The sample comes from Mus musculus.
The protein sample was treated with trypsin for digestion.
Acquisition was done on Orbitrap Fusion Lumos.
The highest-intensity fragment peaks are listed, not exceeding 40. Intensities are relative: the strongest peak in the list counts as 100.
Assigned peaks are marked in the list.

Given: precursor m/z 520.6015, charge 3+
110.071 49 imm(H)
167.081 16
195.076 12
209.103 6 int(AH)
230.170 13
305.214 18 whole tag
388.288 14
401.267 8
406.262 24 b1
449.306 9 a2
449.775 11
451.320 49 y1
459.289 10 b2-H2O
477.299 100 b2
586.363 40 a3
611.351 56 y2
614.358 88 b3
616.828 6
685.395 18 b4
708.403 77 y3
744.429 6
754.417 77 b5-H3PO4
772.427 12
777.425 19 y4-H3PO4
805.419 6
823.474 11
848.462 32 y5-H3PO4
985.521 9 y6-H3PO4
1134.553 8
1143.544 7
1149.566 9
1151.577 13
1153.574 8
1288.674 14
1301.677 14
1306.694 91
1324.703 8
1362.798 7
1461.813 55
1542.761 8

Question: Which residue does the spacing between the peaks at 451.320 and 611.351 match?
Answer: Subtraction gives 160.031, which matches the residue mass of cysteine (C) with carbamidomethylation (160.031).

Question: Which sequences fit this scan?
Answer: [TMTpro]-TAHAS[Phospho]PC[Carbamidomethyl]K[TMTpro] (99%)